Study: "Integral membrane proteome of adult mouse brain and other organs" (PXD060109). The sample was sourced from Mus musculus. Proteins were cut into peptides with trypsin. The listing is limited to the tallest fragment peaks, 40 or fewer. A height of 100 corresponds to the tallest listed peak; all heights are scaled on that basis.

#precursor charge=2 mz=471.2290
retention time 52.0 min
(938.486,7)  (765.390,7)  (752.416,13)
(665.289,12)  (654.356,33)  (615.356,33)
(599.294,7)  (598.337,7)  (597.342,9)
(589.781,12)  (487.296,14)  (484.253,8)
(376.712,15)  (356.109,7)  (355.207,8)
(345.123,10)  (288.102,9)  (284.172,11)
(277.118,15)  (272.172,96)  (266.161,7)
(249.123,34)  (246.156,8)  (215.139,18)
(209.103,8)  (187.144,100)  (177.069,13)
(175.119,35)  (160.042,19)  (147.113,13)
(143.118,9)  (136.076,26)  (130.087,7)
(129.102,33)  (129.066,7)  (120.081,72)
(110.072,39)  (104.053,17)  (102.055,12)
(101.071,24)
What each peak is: 147.113 -> y(1); 284.172 -> y(2); 355.207 -> y(3); 484.253 -> y(4); 597.342 -> y(5); 654.356 -> y(6); 160.042 -> b(1); 288.102 -> b(2); 345.123 -> b(3); 129.102 -> y(1)-H2O; 130.087 -> y(1)-NH3; 266.161 -> y(2)-H2O; 765.390 -> y(7)-NH3; 101.071 -> Q immonium; 102.055 -> E immonium; 104.053 -> M immonium; 110.072 -> H immonium
Candidate sequences:
  [+27.9949]-MQGLEAHK (0.90)
Modified residues: formylation on the N-terminus
Formula: C39H64N12O13S
Mass error: -0.2 ppm
Share of listed intensity explained: 32%
Backbone bonds with an ion: 7 of 7
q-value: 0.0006